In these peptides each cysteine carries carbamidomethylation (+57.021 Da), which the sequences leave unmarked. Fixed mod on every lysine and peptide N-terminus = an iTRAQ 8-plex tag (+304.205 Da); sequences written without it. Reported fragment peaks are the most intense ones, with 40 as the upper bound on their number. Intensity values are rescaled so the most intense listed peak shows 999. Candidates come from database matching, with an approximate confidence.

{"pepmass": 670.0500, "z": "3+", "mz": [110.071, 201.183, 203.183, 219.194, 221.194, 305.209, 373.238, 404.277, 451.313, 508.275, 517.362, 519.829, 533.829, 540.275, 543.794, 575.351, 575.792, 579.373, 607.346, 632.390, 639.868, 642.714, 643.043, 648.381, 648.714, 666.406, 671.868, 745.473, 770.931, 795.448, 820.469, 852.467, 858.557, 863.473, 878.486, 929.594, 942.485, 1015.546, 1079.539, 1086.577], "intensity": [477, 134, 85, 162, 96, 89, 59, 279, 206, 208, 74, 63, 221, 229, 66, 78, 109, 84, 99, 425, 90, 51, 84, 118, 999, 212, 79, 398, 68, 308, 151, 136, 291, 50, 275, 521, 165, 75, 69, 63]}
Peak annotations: 451.313 is y1+ +K, 579.373 is y2+ +Q, 666.406 is y3+ +S, 795.448 is y4+ +E, 942.485 is y5+ +M[Oxidation], 1079.539 is y6+ +H, 540.275 is y6++, 575.792 is y7++ +A, 404.277 is b1+ +V, 517.362 is b2+ +L, 632.390 is b3+ +D, 745.473 is b4+ +L, 858.557 is b5+ +I, 929.594 is b6+ +A, 533.829 is b7++ +H, 607.346 is b8++ +M[Oxidation], 671.868 is b9++ +E, 878.486 is y5-CH4SO+, 1015.546 is y6-CH4SO+, 508.275 is y6-CH4SO++, 1086.577 is y7-CH4SO+, 543.794 is y7-CH4SO++, 648.714 is p-CH4SO+++, 110.071 is H immonium, 305.209 is tag ion
Putative peptide: VLDLIAHM[Oxidation]ESQK (99%)
Monoisotopic mass: 2007.1284 Da
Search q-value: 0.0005
Organism: Phaeodactylum tricornutum
Stretches of unproven order: none

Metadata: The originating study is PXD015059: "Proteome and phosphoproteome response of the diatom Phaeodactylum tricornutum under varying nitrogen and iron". The sample was sourced from Phaeodactylum tricornutum. Sample details: material: cells. Protein digestion was performed with trypsin. Instrument used: LTQ Orbitrap Velos.